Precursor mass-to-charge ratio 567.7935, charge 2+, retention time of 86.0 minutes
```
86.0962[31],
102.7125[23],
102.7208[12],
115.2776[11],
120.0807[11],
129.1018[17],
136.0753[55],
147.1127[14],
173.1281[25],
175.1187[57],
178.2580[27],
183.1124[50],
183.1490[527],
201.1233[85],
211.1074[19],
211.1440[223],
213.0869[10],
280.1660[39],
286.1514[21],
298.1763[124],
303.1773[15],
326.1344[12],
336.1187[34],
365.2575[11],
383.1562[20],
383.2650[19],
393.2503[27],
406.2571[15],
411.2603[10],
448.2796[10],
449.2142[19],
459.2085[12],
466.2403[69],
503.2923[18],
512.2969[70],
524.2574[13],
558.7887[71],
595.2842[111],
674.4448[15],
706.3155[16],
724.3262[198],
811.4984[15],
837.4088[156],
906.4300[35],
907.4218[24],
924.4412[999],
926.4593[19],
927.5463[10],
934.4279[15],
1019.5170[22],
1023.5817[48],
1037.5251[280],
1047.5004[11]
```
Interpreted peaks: {"175.12": "y_1 +R", "303.18": "y_2 +Q", "466.24": "y_3 +Y", "595.28": "y_4 +E", "724.33": "y_5 +E", "837.41": "y_6 +L", "924.44": "y_7 +S", "1037.53": "y_8 +L", "211.14": "b_2 +PL", "298.18": "b_3 +S", "411.26": "b_4 +L", "286.15": "y_2-17", "449.21": "y_3-17", "706.32": "y_5-18", "906.43": "y_7-18", "907.42": "y_7-17", "1019.52": "y_8-18", "280.17": "b_3-18", "393.25": "b_4-18", "183.15": "a_2", "383.27": "a_4", "558.79": "prec-18^2+", "173.13": "int. LS-28", "183.11": "int. LS-18", "201.12": "int. LS", "459.21": "int. SLEE", "86.10": "Imm-L/I", "136.08": "Imm-Y"}
Sequence: PLSLEEYQR
Confidence in the match: secure
Mods: none; Molecular formula: C50H79N13O17; Theoretical neutral mass: 1133.5717 Da; Precursor error: +0.7 ppm; Matched intensity: 87%; Bond coverage: 8 of 8; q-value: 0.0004; Neutral mass: 1133.572 Da

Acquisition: Recorded for this sample: organism: Saccharomyces cerevisiae. Digestion: trypsin. Fragmentation mode: HCD.